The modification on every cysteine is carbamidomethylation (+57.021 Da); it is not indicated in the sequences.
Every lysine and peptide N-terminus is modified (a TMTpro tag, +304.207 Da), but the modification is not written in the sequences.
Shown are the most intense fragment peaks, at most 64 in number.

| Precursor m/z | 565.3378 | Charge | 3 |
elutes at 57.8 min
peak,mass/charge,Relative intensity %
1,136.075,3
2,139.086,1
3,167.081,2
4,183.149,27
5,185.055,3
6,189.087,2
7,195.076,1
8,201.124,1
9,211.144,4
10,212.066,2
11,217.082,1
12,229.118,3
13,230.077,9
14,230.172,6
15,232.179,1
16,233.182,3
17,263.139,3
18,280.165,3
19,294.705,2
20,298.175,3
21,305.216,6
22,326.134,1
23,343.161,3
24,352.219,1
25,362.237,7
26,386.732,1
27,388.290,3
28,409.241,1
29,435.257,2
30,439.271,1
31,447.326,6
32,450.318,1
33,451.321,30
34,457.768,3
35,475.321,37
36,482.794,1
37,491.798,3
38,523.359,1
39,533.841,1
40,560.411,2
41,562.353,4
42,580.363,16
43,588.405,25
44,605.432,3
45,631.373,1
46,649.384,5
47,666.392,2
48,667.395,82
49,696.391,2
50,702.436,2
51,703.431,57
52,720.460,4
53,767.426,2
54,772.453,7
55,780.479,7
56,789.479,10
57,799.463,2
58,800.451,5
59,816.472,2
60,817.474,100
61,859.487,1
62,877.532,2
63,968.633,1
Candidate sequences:
1) GLLDNPISEK | 99%
Chemical formula: C63[13C]14H130N14[15N]4O23; Theoretical neutral mass: 1692.9907 Da; Precursor error: +0.5 ppm; Matched intensity: 86%; Cleavages seen: 9 of 9; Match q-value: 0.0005; Protein's organism: Homo sapiens
Annotation: 183.149 internal PI-CO, 189.087 internal SE-CO, 201.124 internal IS, 211.144 internal PI, 217.082 internal SE, 229.118 internal LD, 230.077 internal DN, 280.165 internal PIS-H2O, 298.175 internal PIS, 305.216 intact tag, 343.161 internal LDN, 362.237 b1, 439.271 y5(2+), 447.326 a2, 451.321 y1, 475.321 b2, 560.411 a3, 562.353 y2-H2O, 580.363 y2, 588.405 b3, 649.384 y3-H2O, 667.395 y3, 703.431 b4, 780.479 y4, 789.479 a5, 799.463 b5-H2O, 800.451 b5-NH3, 817.474 b5, 877.532 y5

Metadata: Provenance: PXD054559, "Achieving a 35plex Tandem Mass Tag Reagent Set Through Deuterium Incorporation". Sample from Homo sapiens. Sample conditions: material: cells. Proteins were proteolysed with trypsin. The technique used to fragment the peptides was HCD.